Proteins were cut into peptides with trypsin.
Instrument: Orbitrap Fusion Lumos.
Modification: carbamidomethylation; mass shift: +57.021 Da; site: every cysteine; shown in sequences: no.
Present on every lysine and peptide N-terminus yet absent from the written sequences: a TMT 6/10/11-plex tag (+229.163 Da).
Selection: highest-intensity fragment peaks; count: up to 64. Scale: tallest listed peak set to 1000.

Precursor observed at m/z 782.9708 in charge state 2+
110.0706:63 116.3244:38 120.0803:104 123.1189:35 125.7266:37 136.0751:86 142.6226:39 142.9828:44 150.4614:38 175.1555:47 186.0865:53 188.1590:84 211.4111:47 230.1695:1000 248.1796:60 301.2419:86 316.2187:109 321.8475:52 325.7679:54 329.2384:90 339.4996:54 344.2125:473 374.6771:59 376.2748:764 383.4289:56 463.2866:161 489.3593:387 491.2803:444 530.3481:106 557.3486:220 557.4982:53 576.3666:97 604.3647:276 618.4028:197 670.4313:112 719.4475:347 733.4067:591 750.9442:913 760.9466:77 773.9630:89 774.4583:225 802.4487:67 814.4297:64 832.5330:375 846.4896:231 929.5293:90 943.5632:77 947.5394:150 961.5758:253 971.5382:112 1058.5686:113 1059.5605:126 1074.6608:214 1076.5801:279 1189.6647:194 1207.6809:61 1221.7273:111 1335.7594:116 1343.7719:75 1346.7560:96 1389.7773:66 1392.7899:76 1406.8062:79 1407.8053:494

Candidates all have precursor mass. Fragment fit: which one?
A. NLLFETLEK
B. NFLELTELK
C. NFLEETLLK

B
Match counts for b and y ions: 8 for A, 16 for B and 12 for C.

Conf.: very high, 99%
Ion assignments:
120.0803	imm F
230.1695	tag ion
316.2187	a1
344.2125	b1
376.2748	y1
463.2866	a2
489.3593	y2
491.2803	b2
576.3666	a3
604.3647	b3
618.4028	y3
719.4475	y4
733.4067	b4
773.9630	precursor-18^2
774.4583	precursor-17^2
832.5330	y5
846.4896	b5
929.5293	b6-18
943.5632	y6-18
947.5394	b6
961.5758	y6
1058.5686	b7-18
1059.5605	b7-17
1074.6608	y7
1076.5801	b7
1189.6647	b8
1221.7273	y8